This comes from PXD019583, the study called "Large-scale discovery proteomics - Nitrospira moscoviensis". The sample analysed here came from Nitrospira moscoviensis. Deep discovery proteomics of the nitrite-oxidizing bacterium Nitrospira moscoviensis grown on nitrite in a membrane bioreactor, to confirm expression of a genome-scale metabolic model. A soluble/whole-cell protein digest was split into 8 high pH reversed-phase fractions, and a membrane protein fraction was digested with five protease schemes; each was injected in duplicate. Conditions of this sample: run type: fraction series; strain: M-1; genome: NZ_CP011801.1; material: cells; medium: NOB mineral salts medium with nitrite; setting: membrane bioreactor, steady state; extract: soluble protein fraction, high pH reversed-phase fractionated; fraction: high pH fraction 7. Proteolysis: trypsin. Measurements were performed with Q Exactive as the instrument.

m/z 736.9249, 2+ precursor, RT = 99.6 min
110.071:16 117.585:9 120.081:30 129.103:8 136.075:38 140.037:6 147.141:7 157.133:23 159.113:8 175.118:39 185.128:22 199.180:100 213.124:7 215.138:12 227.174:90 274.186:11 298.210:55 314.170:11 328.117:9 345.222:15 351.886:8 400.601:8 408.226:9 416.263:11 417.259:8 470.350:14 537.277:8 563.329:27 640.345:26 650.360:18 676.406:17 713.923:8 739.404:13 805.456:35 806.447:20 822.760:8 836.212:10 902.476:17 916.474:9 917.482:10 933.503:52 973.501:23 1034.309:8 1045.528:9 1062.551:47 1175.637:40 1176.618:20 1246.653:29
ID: LLALEQELFAAVR
Certainty: firm
Next best: n/a
Modified residues: none
Cleavages seen: 11 of 12
Protein match: DNA mismatch repair protein MutS (mutS, A0A0K2GIR2)
Residues: 538-550
Species: Nitrospira moscoviensis
Assignments:
imm(F)	120.081
LA-CO internal	157.133
y1	175.118
LA internal	185.128
a2	199.180
b2	227.174
y2	274.186
b3	298.210
ALE internal	314.170
y3	345.222
y4	416.263
y5	563.329
y6	676.406
y7	805.456
y8-NH3	916.474
y8-NH3 iso1	917.482
y8	933.503
y9-NH3	1045.528
y9	1062.551
y10	1175.637
Likely interfering peptide: SALQHLPDDFIAYVSQHLR [z=3] - b5 537.277, y5 640.345, b6 650.360, y7 902.476